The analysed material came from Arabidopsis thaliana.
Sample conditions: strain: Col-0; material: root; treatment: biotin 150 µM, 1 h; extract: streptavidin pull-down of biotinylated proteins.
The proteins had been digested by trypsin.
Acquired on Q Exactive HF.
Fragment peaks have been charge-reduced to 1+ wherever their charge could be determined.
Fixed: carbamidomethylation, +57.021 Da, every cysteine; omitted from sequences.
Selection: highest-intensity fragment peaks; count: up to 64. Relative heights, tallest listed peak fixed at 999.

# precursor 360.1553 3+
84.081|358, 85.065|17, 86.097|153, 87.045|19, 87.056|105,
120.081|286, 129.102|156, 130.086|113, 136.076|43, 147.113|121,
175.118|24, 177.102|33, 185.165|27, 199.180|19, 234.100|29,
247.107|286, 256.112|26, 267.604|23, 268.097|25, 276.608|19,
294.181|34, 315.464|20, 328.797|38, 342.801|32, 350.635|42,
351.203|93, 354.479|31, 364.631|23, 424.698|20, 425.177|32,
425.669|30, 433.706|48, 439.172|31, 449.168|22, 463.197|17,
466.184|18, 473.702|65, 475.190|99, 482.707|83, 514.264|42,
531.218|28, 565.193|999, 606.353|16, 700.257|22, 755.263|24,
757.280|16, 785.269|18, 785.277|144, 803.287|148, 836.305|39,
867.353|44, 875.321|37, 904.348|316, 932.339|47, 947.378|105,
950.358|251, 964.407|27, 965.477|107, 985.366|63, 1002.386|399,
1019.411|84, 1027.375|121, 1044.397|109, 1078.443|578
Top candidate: NPSLDYGFK, carrying a calcium ion in place of two protons (+37.947 Da) at an undetermined site [0.90]
Observed mass: 1077.444 Da
Assigned peaks:
147.113 y1 +K
294.181 y2 +F
351.203 y3 +G
514.264 y4 +Y
867.353 y7 +SLD[Cation:Ca]
964.407 y8 +P
482.707 y8^2
565.193 b5
785.277 b7 +YG
932.339 b8 +F
129.102 y1-H2O
130.086 y1-NH3
425.177 y7-H2O^2
425.669 y7-NH3^2
947.378 y8-NH3
473.702 y8-H2O^2
87.056 a1
757.280 a7
904.348 a8
354.479 prec-NH3^3
1078.443 prec
84.081 imm(K-NH3)
86.097 imm(L/I)
120.081 imm(F)
136.076 imm(Y)